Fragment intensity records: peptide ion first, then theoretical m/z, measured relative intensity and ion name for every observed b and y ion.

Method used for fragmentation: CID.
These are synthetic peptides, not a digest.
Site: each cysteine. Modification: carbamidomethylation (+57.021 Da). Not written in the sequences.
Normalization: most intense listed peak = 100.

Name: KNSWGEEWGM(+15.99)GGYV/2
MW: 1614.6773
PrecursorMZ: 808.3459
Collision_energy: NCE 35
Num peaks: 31
243.1452 1 b2
281.1496 6 y2
330.1772 2 b3
338.1711 1 y3
395.1925 5 y4
416.1852 1 b7^2
509.2249 1 b8^2
516.2565 9 b4
537.7356 1 b9^2
542.2279 5 y5
573.2780 4 b5
599.2494 27 y6
611.2533 3 b10^2
639.7640 5 b11^2
668.2748 15 b12^2
702.3206 23 b6
749.8065 100 b13^2
785.3287 39 y7
831.3632 27 b7
914.3713 15 y8
1017.4424 45 b8
1043.4138 3 y9
1074.4640 7 b9
1100.4353 17 y10
1221.4994 18 b10
1278.5208 5 b11
1286.5146 8 y11
1335.5422 13 b12
1373.5466 4 y12
1487.5896 1 y13
1498.6056 1 b13

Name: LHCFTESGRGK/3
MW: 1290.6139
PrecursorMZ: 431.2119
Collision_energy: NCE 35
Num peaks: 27
126.0788 1 b2^2
147.1128 1 y1
204.1343 1 y2
206.0941 1 b3^2
209.1321 1 y4^2
251.1503 42 b2
252.6481 21 y5^2
317.1694 3 y6^2
330.1521 7 b5^2
360.2354 7 y3
367.6932 4 y7^2
411.1809 15 b3
417.2568 23 y4
438.1895 1 b7^2
441.2274 10 y8^2
504.2889 32 y5
521.2427 100 y9^2
544.7507 4 b9^2
558.2493 7 b4
573.2615 5 b10^2
589.7722 41 y10^2
633.3315 12 y6
659.2970 5 b5
734.3792 5 y7
788.3396 5 b6
875.3716 1 b7
881.4476 1 y8

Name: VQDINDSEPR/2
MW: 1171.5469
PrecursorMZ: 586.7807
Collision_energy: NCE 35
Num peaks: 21
175.1190 1 y1
228.1343 16 b2
272.1717 26 y2
343.1612 16 b3
359.1617 1 y6^2
401.2143 6 y3
415.7038 1 y7^2
456.2453 8 b4
473.2173 1 y8^2
488.2463 13 y4
537.2465 15 y9^2
570.2882 5 b5
603.2733 11 y5
685.3151 6 b6
717.3162 41 y6
772.3472 2 b7
830.4003 17 y7
901.3898 13 b8
945.4272 100 y8
998.4425 1 b9
1073.4858 1 y9

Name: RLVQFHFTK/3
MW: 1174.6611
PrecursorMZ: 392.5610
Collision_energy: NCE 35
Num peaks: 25
147.1128 34 y1
185.1341 9 b3^2
198.1181 1 y3^2
248.1605 22 y2
249.1634 23 b4^2
266.6476 55 y4^2
270.1924 29 b2
322.6976 5 b5^2
340.1818 27 y5^2
369.2609 99 b3
391.2270 1 b6^2
395.2289 8 y3
404.2110 8 y6^2
453.7452 6 y7^2
464.7612 52 b7^2
497.3195 99 b4
510.2873 5 y8^2
515.2851 100 b8^2
532.2878 70 y4
644.3879 74 b5
679.3562 34 y5
781.4468 13 b6
807.4148 4 y6
906.4832 2 y7
928.5152 1 b7

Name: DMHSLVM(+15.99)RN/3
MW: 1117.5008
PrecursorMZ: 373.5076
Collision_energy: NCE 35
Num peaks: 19
133.0608 1 y1
192.5704 1 b3^2
247.0747 1 b2
268.1365 1 y4^2
289.1619 7 y2
292.6285 4 b5^2
324.6785 1 y5^2
368.1945 1 y6^2
384.1336 2 b3
436.1973 100 y3
471.1656 2 b4
493.7310 9 b8^2
502.2442 4 y8^2
535.2657 11 y4
584.2497 26 b5
648.3497 1 y5
683.3181 3 b6
735.3818 1 y6
830.3535 1 b7

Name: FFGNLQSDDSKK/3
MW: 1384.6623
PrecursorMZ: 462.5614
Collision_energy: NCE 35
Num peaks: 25
147.1128 1 y1
181.6235 1 y3^2
239.1370 1 y4^2
275.2078 1 y2
295.1441 8 b2
340.1665 1 y6^2
352.1656 1 b3
362.2398 1 y3
404.1958 1 y7^2
466.2085 1 b4
477.2667 1 y4
517.7593 1 y9^2
546.2700 100 y10^2
579.2925 1 b5
592.2937 1 y5
619.8042 27 y11^2
620.2856 27 b11^2
679.3257 5 y6
707.3511 1 b6
794.3832 1 b7
807.3843 1 y7
909.4101 1 b8
920.4683 1 y8
1024.4370 1 b9
1111.4691 1 b10

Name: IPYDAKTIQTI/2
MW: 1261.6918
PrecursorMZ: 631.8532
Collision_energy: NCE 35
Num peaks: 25
211.1441 4 b2
233.1496 13 y2
352.2211 1 y6^2
361.2082 4 y3
374.2074 3 b3
395.2107 1 b7^2
445.2531 1 y8^2
474.2922 1 y4
489.2344 8 b4
515.7820 4 b9^2
526.7848 2 y9^2
560.2715 4 b5
566.3058 28 b10^2
575.3112 100 y10^2
575.3399 100 y5
688.3665 4 b6
703.4349 6 y6
774.4720 13 y7
789.4141 4 b7
889.4989 18 y8
902.4982 8 b8
1030.5568 16 b9
1052.5623 22 y9
1131.6045 2 b10
1149.6150 6 y10

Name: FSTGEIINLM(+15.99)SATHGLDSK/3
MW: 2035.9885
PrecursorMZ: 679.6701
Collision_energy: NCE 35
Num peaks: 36
234.1448 6 y2
235.1077 5 b2
260.1423 1 y5^2
336.1554 1 b3
349.1718 1 y3
379.1956 1 y7^2
393.1768 1 b4
458.2302 3 y9^2
519.2773 1 y5
522.2195 3 b5
531.7479 3 y10^2
588.2899 5 y11^2
635.3035 4 b6
645.3113 12 y12^2
656.3362 3 y6
701.8534 25 y13^2
748.3876 2 b7
757.3839 1 y7
758.3954 20 y14^2
788.3772 1 b15^2
822.9167 13 y15^2
828.4210 1 y8
844.9193 1 b16^2
851.4274 31 y16^2
862.4305 1 b8
901.9513 100 y17^2
902.4327 100 b17^2
915.4531 1 y9
945.4673 19 y18^2
975.5146 1 b9
1062.4884 1 y10
1122.5499 1 b10
1175.5725 1 y11
1289.6155 1 y12
1402.6995 1 y13
1575.7472 1 b15

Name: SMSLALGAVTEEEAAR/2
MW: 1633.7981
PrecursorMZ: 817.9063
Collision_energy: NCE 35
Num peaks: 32
246.1561 2 y2
306.1118 2 b3
317.1932 12 y3
419.1959 2 b4
446.2358 7 y4
488.2407 8 y9^2
490.2330 7 b5
573.2935 6 y11^2
575.2784 29 y5
603.3171 34 b6
608.8120 3 y12^2
660.3385 34 b7
665.3541 5 y13^2
704.3210 43 y6
708.8701 18 y14^2
731.3756 21 b8
774.3903 11 y15^2
805.3687 73 y7
830.4440 13 b9
904.4371 46 y8
931.4918 16 b10
975.4742 31 y9
1032.4956 100 y10
1060.5343 7 b11
1145.5797 39 y11
1189.5769 10 b12
1216.6168 16 y12
1318.6195 9 b13
1329.7009 2 y13
1389.6566 7 b14
1416.7329 1 y14
1460.6937 8 b15

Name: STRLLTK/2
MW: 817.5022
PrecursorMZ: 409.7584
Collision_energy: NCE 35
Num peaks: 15
147.1128 32 y1
189.0870 3 b2
248.1605 28 y2
286.1818 1 b5^2
315.7185 4 y5^2
336.7056 3 b6^2
345.1881 12 b3
361.2445 7 y3
366.2423 12 y6^2
458.2722 7 b4
474.3286 7 y4
571.3562 81 b5
630.4297 9 y5
672.4039 100 b6
731.4774 1 y6

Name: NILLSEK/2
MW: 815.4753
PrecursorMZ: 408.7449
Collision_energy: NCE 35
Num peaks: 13
147.1128 1 y1
228.1343 32 b2
276.1554 1 y2
295.1814 1 y5^2
341.2183 7 b3
351.7234 1 y6^2
363.1874 4 y3
454.3024 3 b4
476.2715 11 y4
541.3344 1 b5
589.3555 100 y5
670.3770 1 b6
702.4396 1 y6

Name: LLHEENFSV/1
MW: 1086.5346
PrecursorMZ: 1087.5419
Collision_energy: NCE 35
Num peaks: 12
352.1867 1 y3
364.2343 5 b3
466.2296 1 y4
493.2769 9 b4
595.2722 1 y5
622.3195 16 b5
724.3148 2 y6
736.3624 21 b6
861.3737 37 y7
883.4308 100 b7
970.4629 45 b8
974.4578 1 y8

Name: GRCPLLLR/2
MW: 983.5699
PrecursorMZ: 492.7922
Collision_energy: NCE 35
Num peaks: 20
175.1190 47 y1
214.1299 21 b2
236.1103 1 b4^2
257.6892 3 y4^2
288.2030 14 y2
292.6523 4 b5^2
306.2156 2 y5^2
349.1943 7 b6^2
374.1605 16 b3
386.2309 18 y6^2
401.2871 15 y3
405.7364 7 b7^2
471.2133 22 b4
514.3712 8 y4
584.2973 24 b5
611.4239 100 y5
697.3814 66 b6
771.4545 67 y6
810.4655 89 b7
927.5557 1 y7

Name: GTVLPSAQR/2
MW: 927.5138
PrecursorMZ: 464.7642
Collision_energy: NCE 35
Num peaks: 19
159.0764 1 b2
175.1190 1 y1
231.1270 1 y4^2
258.1448 15 b3
279.6534 5 y5^2
303.1775 1 y2
336.1954 7 y6^2
371.2289 46 b4
374.2146 1 y3
385.7296 8 y7^2
436.2534 1 y8^2
461.2467 1 y4
468.2816 1 b5
555.3137 1 b6
558.2994 100 y5
626.3508 1 b7
671.3835 16 y6
754.4094 1 b8
770.4519 3 y7